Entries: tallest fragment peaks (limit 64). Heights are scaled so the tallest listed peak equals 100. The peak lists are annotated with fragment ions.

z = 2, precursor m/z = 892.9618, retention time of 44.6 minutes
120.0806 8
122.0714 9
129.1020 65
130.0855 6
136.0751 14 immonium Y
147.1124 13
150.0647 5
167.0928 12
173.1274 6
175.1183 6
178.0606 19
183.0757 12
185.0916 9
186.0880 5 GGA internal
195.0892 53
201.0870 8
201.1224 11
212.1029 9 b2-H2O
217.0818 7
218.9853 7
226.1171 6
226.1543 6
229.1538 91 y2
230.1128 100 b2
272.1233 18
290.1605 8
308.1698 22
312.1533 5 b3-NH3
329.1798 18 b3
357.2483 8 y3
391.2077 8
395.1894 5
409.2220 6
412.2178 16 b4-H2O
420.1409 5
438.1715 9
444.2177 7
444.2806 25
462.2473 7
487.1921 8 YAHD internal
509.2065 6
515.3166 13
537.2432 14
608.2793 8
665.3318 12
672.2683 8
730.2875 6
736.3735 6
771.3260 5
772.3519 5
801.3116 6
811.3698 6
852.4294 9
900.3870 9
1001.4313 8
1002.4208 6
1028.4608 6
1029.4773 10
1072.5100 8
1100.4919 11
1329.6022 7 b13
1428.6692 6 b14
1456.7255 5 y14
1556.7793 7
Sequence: TQVTVEYAHDGGAVKPL - 0.75; alternatively anything else - 0.25
Precursor neutral mass: 1783.909 Da

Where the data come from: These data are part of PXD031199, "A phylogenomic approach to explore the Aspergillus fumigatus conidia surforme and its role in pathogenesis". Conditions of this sample: material: conidial surface peptides (trypsin shaving); medium: potato dextrose agar. The proteins underwent trypsin digestion. For these measurements the instrument was Q Exactive HF.